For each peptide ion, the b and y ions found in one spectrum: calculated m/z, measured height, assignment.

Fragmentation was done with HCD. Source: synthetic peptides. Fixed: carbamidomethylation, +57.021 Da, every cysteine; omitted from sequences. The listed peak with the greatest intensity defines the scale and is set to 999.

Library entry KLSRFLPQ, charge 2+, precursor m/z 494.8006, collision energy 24
147.0764	60	y1+
242.1863	50	b2+
244.1292	999	y2+
357.2133	20	y3+
373.2396	50	b6++
421.7660	400	b7++
485.3195	20	b4+
632.3879	30	b5+
660.3828	10	y5+
745.4719	729	b6+
747.4148	300	y6+
860.4988	280	y7+

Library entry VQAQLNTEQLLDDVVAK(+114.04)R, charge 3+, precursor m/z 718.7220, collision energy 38
175.1190	519	y1+
228.1343	500	b2+
294.1848	80	y4++
299.1714	170	b3+
417.2568	120	y2+
427.2299	100	b4+
488.2939	440	y3+
540.3140	140	b5+
587.3624	669	y4+
654.3569	160	b6+
686.4308	490	y5+
801.4577	519	y6+
916.4847	999	y7+
928.4973	90	y15++
1029.5687	799	y8+
1142.6528	290	y9+
1270.7114	190	y10+

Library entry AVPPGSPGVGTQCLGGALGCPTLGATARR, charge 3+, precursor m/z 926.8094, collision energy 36
171.1128	154	b2+
175.1190	615	y1+
268.1656	77	b3+
471.7776	154	y9++
580.3036	77	y11++
631.3634	121	y6+
729.3857	307	y15++
785.9277	110	y16++
865.9431	340	y17++
929.9724	88	y18++
942.5479	176	y9+
980.4962	165	y19++
1009.0070	670	y20++
1058.5411	198	y21++
1087.0519	340	y22++
1102.5786	66	y10+
1135.5782	999	y23++
1159.6001	55	y11+
1179.0942	165	y24++
1207.6050	538	y25++
1256.1313	768	y26++
1304.6577	88	y27++

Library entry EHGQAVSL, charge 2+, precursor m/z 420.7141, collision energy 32
110.0706	80	immonium H
132.1019	689	y1+
219.1339	999	y2+
267.1088	360	b2+
324.1302	130	b3+
356.1928	10	y7++
452.1888	320	b4+
523.2260	769	b5+
622.2944	240	b6+
709.3264	40	b7+

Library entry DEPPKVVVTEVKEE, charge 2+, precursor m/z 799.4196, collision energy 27
148.0604	30	y1+
245.0768	80	b2+
277.1030	40	y2+
342.1296	30	b3+
405.1980	220	y3+
483.2687	10	b9++
504.2664	80	y4+
547.7900	20	b10++
597.3243	10	b11++
628.8585	30	y11++
633.3090	20	y5+
661.3718	20	b12++
666.3457	50	b6+
677.3848	999	y12++
725.8930	230	b13++
734.3567	60	y6+
741.9061	160	y13++
765.4141	40	b7+
833.4251	40	y7+
864.4825	40	b8+
932.4935	50	y8+
965.5302	20	b9+
1031.5619	40	y9+
1094.5729	90	b10+
1159.6569	10	y10+
1193.6412	110	b11+
1256.7096	60	y11+
1321.7362	10	b12+
1353.7625	20	y12+

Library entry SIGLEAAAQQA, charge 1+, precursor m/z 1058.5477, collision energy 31
201.1234	282	b2+
218.1135	912	y2+
258.1448	999	b3+
346.1721	652	y3+
371.2289	282	b4+
417.2092	261	y4+
488.2463	456	y5+
500.2715	478	b5+
559.2834	326	y6+
571.3086	565	b6+
642.3457	890	b7+
713.3828	739	b8+
841.4414	391	b9+
969.5000	217	b10+